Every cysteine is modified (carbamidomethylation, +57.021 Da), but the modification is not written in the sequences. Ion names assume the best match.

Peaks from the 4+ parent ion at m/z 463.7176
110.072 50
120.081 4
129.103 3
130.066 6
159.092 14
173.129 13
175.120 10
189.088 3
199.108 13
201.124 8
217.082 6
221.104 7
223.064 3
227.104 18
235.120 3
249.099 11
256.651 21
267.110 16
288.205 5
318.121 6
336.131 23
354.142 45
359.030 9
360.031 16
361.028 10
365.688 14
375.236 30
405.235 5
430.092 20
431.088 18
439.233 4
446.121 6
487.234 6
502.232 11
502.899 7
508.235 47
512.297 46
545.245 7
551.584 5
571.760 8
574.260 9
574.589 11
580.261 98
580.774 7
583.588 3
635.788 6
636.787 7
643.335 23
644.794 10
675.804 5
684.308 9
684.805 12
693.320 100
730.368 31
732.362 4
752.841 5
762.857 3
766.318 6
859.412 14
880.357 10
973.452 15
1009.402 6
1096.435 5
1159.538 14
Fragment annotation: {"693.32": "b6", "110.07": "immonium H", "508.24": "y12^3", "512.30": "y4", "354.14": "int. SEH", "730.37": "y6", "375.24": "y3", "336.13": "int. SEH-18", "643.34": "y5", "256.65": "y4^2", "227.10": "int. PE", "267.11": "int. EH", "973.45": "y8", "159.09": "immonium W", "365.69": "y6^2", "1159.54": "y9", "859.41": "y7", "199.11": "int. PE-28", "173.13": "a2", "684.81": "y11-17^2", "249.10": "int. EH-18", "644.79": "y10^2", "175.12": "y1", "684.31": "y11-18^2", "201.12": "b2", "571.76": "y9-17^2", "487.23": "y8^2", "635.79": "y10-18^2", "217.08": "int. SE", "752.84": "y12-18^2", "288.21": "y2", "235.12": "int. HP", "189.09": "int. SE-28"}
Best hit: LSEHPEWNESMHSLR [99%]
Chemical formula: C79H118N24O26S
Calculated mass: 1850.8370 Da
Share of listed intensity explained: 67%
Bond coverage: 12 of 14
Protein: Soluble calcium-activated nucleotidase 1 (CANT1, Q8WVQ1)
Precursor neutral mass: 1850.841 Da
Order taken from the database: L1-S2, H4-P5

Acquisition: Source species: Homo sapiens. MS2 fragmentation method: HCD.